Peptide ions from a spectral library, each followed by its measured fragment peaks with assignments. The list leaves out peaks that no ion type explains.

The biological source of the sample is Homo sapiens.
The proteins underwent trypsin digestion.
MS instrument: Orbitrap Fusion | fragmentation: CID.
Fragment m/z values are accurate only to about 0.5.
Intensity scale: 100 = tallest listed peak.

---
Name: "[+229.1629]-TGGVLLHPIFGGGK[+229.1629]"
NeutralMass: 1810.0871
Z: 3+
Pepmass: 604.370
mz_array: [908.52, 907.35, 905.36, 904.28, 807.33, 770.45, 718.42, 695.36, 694.34, 661.45, 657.38, 632.98, 577.68, 559.55, 548.43, 547.38, 544.25, 526.37, 521.32, 502.87, 491.36, 490.40, 472.29, 454.47, 452.92, 433.38, 377.32, 376.37]
intensity_array: [15, 52, 33, 63, 11, 77, 18, 14, 89, 37, 23, 36, 10, 71, 13, 65, 8, 8, 12, 25, 6, 24, 6, 100, 63, 15, 9, 51]
annotation: ["b7+ M+1", "b7+", "y7+ M+1", "y7+", "y6+", "b6+", "b13++", "y5+ M+1", "y5+", "b11++", "b5+", "b10++", "y9++", "b9++", "y4+ M+1", "y4+", "b4+", "b4-H2O+", "y8++", "b8++", "y3+ M+1", "y3+", "y3-H2O+", "b7++", "y7++", "y2+", "y1+ M+1", "y1+"]
Conf.: confident, 99%

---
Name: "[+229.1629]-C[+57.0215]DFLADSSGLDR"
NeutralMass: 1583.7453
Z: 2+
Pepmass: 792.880
mz_array: [1411.54, 1410.51, 1295.46, 1182.22, 1081.34, 1080.20, 951.34, 836.35, 820.24, 783.91, 750.31, 749.14, 747.28, 652.30, 635.37, 634.30, 616.24, 547.27, 506.14, 505.22, 460.27, 390.14, 362.21]
intensity_array: [7, 22, 3, 5, 12, 34, 100, 14, 7, 22, 2, 9, 7, 9, 10, 80, 4, 2, 5, 37, 2, 5, 3]
annotation: ["b11+ M+1", "b11+", "b10+", "b9+", "y10+ M+1", "y10+", "b6+", "b5+", "y8+", "p-H2O++", "y7+ M+1", "y7+", "b4-H2O+", "b3+", "y6+ M+1", "y6+", "y6-H2O+", "y5+", "b2+ M+1", "b2+", "y4+", "b1+", "a1+"]
Conf.: confident, 99%

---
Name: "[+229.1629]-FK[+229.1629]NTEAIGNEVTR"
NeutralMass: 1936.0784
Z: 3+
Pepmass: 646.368
mz_array: [831.53, 781.92, 717.57, 675.27, 660.44, 640.40, 632.06, 618.39, 575.51, 540.02, 504.36, 487.27, 475.43, 375.29]
intensity_array: [22, 100, 52, 30, 20, 16, 85, 17, 71, 65, 26, 17, 19, 12]
annotation: ["b11++ or b3-NH3+", "b10++", "b9++", "y6+", "b8++", "p-H2O+++", "b7++", "y5+", "b6++", "b5++", "y4+", "y4-NH3+", "b4++", "y3+"]
Conf.: confident, 99%

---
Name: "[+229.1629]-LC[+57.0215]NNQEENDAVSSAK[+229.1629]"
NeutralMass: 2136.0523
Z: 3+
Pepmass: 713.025
mz_array: [881.45, 872.79, 859.41, 845.79, 836.95, 802.45, 791.40, 758.95, 731.35, 721.48, 720.33, 704.04, 702.50, 673.96, 665.10, 622.48, 621.39, 617.20, 616.23, 604.45, 603.29, 559.38, 535.31, 534.35, 448.28, 447.33, 377.16, 376.33]
intensity_array: [13, 26, 10, 3, 18, 26, 2, 100, 3, 2, 6, 8, 3, 40, 15, 9, 55, 3, 3, 5, 3, 9, 3, 14, 3, 22, 4, 28]
annotation: ["b14++", "b14-H2O++ or b14-NH3++", "b5+", "b13++", "b13-H2O++", "b12++", "y6+", "b11++", "b4+", "y5+ M+1", "y5+", "y11++", "y5-H2O+", "b9++", "b9-H2O++", "y4+ M+1", "y4+", "b3+", "b8++", "y4-NH3+", "y4-H2O+", "b7++", "y3+ M+1", "y3+", "y2+ M+1", "y2+", "y1+ M+1", "y1+"]
Conf.: confident, 99%

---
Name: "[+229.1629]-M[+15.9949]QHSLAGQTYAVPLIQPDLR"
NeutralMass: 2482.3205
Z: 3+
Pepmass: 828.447
mz_array: [1533.80, 1532.75, 1285.46, 1284.47, 1122.39, 1121.42, 1050.31, 992.79, 951.29, 854.42, 767.20, 741.38, 717.63, 682.12, 673.22, 629.42, 628.31, 591.55, 550.05, 485.55, 288.16]
intensity_array: [3, 3, 2, 2, 4, 6, 7, 10, 56, 2, 100, 3, 58, 12, 13, 2, 5, 11, 9, 3, 3]
annotation: ["b12+ M+1", "b12+", "y11+ M+1", "y11+", "y10+ M+1", "y10+", "y9+", "b16++", "y8+", "y7+", "b12++", "y6+", "b11++", "b10++", "b10-NH3++ or b10-H2O++", "y5+ M+1", "y5+", "b9-H2O++ or b9-NH3++", "b8++", "b7++", "y2+"]
Conf.: confident, 99%

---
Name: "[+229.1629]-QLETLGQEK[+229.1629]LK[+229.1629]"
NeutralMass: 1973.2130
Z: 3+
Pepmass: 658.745
mz_array: [871.40, 846.47, 814.39, 809.01, 800.13, 752.49, 743.46, 701.39, 687.99, 637.80, 601.42, 600.34, 580.92, 552.49, 489.29, 424.06, 377.26, 376.25, 330.30]
intensity_array: [9, 10, 21, 100, 43, 54, 51, 17, 40, 91, 14, 30, 41, 10, 23, 36, 9, 41, 9]
annotation: ["b6+", "y3+", "b5+", "y10++", "b10++ or y10-H2O++", "y9++", "b9++ or y9-H2O++", "b4+", "y8++", "y7++", "b3+ M+1", "b3+", "y6++", "y5++", "y2+", "y3++", "y1+ M+1", "y1+", "a1+"]
Conf.: confident, 99%